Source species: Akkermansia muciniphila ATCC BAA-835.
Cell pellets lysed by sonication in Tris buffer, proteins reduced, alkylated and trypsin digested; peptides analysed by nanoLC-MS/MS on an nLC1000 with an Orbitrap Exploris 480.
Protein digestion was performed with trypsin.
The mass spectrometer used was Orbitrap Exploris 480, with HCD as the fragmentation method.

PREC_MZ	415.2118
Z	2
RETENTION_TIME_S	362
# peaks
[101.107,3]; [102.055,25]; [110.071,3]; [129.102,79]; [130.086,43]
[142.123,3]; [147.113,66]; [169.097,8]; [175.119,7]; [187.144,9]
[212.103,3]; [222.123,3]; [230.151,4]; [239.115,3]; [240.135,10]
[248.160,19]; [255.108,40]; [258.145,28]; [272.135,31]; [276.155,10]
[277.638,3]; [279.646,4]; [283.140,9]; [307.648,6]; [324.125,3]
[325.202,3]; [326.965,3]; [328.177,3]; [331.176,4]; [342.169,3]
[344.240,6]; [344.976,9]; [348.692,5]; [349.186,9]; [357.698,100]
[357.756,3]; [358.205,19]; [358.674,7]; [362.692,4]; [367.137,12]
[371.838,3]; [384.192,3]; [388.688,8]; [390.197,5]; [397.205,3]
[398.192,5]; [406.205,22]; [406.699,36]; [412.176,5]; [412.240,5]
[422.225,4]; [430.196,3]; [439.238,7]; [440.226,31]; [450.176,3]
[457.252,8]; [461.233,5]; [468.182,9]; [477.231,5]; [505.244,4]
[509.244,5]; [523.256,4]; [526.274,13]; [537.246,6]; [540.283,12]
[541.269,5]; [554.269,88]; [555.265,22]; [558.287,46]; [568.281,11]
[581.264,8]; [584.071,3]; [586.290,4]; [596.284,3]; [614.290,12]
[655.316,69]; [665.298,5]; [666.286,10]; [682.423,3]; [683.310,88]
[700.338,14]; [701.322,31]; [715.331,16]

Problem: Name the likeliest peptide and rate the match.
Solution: DRPANEK, probability 99%

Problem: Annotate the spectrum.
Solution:
imm K: 101.107
imm E: 102.055
y1-H2O: 129.102
y1-NH3: 130.086
y1: 147.113
internal PA: 169.097
b4-NH3^2+: 212.103
b2-NH3: 255.108
y2-H2O: 258.145
b2: 272.135
y2: 276.155
b5^2+: 277.638
y5^2+: 279.646
internal PAN: 283.140
y6-H2O^2+: 348.692
y6-NH3^2+: 349.186
y6^2+: 357.698
y3: 390.197
parent-H2O^2+: 406.205
parent-NH3^2+: 406.699
internal RPAN: 439.238
b4: 440.226
y4: 461.233
a5: 526.274
b5-NH3: 537.246
b5: 554.269
y5: 558.287
a6: 655.316
b6-H2O: 665.298
b6-NH3: 666.286
b6: 683.310

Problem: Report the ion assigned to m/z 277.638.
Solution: m/z 277.638 is labelled b5^2+, which refers to the first 5 residues (DRPAN), charge 2+.